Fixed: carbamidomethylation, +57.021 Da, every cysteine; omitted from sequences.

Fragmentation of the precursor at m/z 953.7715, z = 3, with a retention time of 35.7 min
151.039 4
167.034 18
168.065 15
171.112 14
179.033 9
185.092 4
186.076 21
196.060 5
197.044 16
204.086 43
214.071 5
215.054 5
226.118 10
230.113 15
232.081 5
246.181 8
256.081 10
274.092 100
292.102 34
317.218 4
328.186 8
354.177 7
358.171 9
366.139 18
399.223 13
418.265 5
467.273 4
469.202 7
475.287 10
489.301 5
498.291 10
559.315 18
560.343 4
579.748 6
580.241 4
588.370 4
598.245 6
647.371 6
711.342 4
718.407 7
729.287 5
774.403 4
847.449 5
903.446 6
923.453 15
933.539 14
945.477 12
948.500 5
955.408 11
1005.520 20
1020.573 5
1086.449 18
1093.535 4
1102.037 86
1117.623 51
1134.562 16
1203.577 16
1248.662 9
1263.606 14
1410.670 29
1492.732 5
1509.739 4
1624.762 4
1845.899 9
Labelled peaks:
246.18	y2 +VK
475.29	y4 +TQ
588.37	y5 +L
933.54	y8 +PTF
467.27	y8++
1020.57	y9 +S
1117.62	y10 +P
559.32	y10++
1248.66	y11 +M
1492.73	y13 +DE
718.41	y6-NH3
358.17	b3-H2O
Possible sequences:
1) FEVQGT[Phospho]QQP[Oxidation]QQDEMPSPTFLTQVK (fairly confident)
PTMs: phosphorylation on T6 and oxidation on P9; Formula: C121H188N31O45PS; Monoisotopic mass: 2858.2834 Da; Intensity explained: 17%; Stretches of unproven order: F1-Q11, D12-E13, P17-F19, T21-Q22, V23-K24

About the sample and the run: Recorded for this sample: material: plasma. Cleaved with trypsin. Fragmentation used: HCD.